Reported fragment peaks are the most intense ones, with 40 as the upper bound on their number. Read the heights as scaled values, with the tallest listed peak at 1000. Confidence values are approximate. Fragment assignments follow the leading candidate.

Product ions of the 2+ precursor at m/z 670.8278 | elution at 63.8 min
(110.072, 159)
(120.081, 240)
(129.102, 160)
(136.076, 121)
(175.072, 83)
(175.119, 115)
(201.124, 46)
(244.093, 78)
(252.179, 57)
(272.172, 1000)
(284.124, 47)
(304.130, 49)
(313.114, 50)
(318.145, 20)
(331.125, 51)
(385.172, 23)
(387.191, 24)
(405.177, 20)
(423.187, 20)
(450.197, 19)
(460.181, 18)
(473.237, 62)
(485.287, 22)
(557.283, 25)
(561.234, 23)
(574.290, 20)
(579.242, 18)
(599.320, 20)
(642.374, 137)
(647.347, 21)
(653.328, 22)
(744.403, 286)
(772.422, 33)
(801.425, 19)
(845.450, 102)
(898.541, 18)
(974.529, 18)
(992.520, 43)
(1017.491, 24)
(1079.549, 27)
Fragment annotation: 175.12 is y(1) | 272.17 is y(2) | 647.35 is y(5) | 744.40 is y(6) | 845.45 is y(7) | 992.52 is y(8) | 1079.55 is y(9) | 175.07 is b(2) | 244.09 is b(3)-H2O | 331.13 is b(4)-H2O | 579.24 is b(6)-H2O | 423.19 is int(SSFT) | 473.24 is int(PFID) | 120.08 is imm(F)
Rank 1: SSSSFTPFIDPR (almost certain)
PTMs: none; Order taken from the database: F8-D10

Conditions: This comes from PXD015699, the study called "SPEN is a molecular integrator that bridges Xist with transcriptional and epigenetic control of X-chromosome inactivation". Source organism: Mus musculus. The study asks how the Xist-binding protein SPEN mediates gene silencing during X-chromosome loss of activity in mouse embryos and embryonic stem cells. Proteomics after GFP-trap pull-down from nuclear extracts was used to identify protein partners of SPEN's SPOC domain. The sample: material: nuclear extract; extract: GFP-trap immunoprecipitate. For digestion, trypsin was used. MS2 spectra: HCD, acquired on Q Exactive HF-X.